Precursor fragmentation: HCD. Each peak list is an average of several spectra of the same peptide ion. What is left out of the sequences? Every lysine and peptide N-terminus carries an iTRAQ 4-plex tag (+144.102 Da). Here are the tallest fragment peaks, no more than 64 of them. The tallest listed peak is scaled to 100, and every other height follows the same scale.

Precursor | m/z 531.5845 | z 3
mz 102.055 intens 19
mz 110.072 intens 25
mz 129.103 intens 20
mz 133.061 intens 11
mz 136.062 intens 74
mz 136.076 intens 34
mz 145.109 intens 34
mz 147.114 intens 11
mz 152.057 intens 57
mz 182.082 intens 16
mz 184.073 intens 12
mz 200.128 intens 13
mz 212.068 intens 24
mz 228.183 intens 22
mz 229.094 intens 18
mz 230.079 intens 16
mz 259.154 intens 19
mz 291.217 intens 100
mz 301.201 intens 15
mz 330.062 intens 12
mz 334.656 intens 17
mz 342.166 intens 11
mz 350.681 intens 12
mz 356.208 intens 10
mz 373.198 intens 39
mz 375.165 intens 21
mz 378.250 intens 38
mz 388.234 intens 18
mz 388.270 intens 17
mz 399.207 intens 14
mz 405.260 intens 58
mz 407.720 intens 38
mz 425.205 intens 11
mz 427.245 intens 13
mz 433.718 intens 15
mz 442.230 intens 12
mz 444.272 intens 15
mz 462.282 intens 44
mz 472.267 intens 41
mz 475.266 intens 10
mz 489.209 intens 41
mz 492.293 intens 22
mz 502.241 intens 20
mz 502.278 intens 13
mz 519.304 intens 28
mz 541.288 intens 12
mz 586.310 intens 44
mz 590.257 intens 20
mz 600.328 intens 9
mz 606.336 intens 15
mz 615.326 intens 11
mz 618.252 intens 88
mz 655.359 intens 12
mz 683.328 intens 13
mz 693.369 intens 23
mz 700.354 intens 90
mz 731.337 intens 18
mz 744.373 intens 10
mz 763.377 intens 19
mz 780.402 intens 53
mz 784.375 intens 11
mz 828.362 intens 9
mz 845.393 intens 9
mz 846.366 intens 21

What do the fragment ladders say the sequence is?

A neutral mass of 1591.732 Da follows from the precursor at m/z 531.5845 with charge 3+.

y series, reading in from the C-terminus, initial value water plus a proton (19.018):
y1 291.217: +272.199 = K(+144.10)
y2 405.260: +114.043 = N
y3 519.304: +114.044 = N
MH+ minus the last y ion: 1073.43 = a gap, left open

b series from the N-terminal end, starting value H+ (1.007):
b2 375.165: +374.158 = possibly D + D, after taking off the terminal +144.10
b3 489.209: +114.044 = N
b4 618.252: +129.043 = E
b5 731.337: +113.085 = L/I
b6 846.366: +115.029 = D

Given the precursor mass, the b ion at 846.366 and the y ion at 519.304 break bonds that are 228.08 apart: a gap consistent with M + P, or N + N

Sequence with mass gaps: [374.158 Da]NELD[228.08 Da]NNK. Mass does not tell L from I, so L stands for either.

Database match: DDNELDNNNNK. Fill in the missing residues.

374.158: (itraq4)-DD, 374.156 by calculation
228.08: NN, 228.086 by calculation
The peptide's calculated mass is 1591.732 Da.

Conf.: 99%
What each peak is: immonium E at 102.055, whole tag at 145.109, y1+ at 291.217, b2+ at 375.165, y2-NH3+ at 388.234, y2+ at 405.260, b3+ at 489.209, y3-NH3+ at 502.278, y3+ at 519.304, a4+ at 590.257, b4+ at 618.252, b5+ at 731.337, y6-NH3+ at 845.393, b6+ at 846.366